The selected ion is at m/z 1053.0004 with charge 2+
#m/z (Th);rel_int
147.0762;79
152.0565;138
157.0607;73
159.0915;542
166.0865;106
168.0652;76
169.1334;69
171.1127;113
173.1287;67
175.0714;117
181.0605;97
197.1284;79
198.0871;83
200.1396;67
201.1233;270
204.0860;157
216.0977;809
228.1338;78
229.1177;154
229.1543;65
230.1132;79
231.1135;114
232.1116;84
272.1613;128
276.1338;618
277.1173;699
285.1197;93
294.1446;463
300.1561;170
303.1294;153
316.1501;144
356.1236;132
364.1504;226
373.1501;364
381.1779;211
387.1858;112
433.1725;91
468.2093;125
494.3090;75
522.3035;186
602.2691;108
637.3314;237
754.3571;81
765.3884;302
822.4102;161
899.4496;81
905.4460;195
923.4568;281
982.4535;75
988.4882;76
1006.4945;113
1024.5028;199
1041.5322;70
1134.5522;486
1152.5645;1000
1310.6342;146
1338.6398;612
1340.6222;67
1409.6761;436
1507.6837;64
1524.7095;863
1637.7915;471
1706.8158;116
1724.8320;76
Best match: AVTLHDQGTTQWADLSSQF 99%
Chemical formula: C92H137N25O32; Calculated mass: 2103.9861 Da; Precursor error: +0.0 ppm; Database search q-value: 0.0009; Organism: Mus musculus; Observed mass: 2103.986 Da; Order taken from the database: A1-V2, L4-H5
Fragment matches: 147.08 is int. SS-CO; 157.06 is int. SS-H2O; 159.09 is Imm-W; 166.09 is y1+; 171.11 is b2+; 173.13 is int. VT-CO; 175.07 is int. SS; 198.09 is int. SQ-H2O; 201.12 is int. VT; 216.10 is int. SQ; 229.12 is int. DL; 230.11 is int. TQ; 272.16 is b3+; 276.13 is y2-H2O+; 277.12 is y2-NH3+; 285.12 is int. SSQ-H2O; 294.14 is y2+; 300.16 is int. ADL; 303.13 is int. SSQ; 316.15 is int. DLS; 364.15 is y3-NH3+; 373.15 is int. WAD; 381.18 is y3+; 387.19 is int. ADLS; 468.21 is y4+; 494.31 is a5+; 522.30 is b5+; 637.33 is b6+; 765.39 is b7+; 822.41 is b8+; 905.45 is b9-H2O+; 923.46 is b9+; 1006.49 is b10-H2O+; 1024.50 is b10+; 1134.55 is b11-H2O+; 1152.56 is b11+; 1338.64 is b12+; 1340.62 is y12+; 1409.68 is b13+; 1507.68 is b14-NH3+; 1524.71 is b14+; 1637.79 is b15+; 1706.82 is b16-H2O+; 1724.83 is b16+

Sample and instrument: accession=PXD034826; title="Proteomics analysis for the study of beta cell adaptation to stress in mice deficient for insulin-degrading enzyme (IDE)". Origin (species): Mus musculus. Sample details: strain: NOD; material: pancreatic islets. Proteins were proteolysed with trypsin. Instrument for these spectra: timsTOF. The peak lists were processed by MaxQuant, which moves fragments of known charge to their 1+ m/z.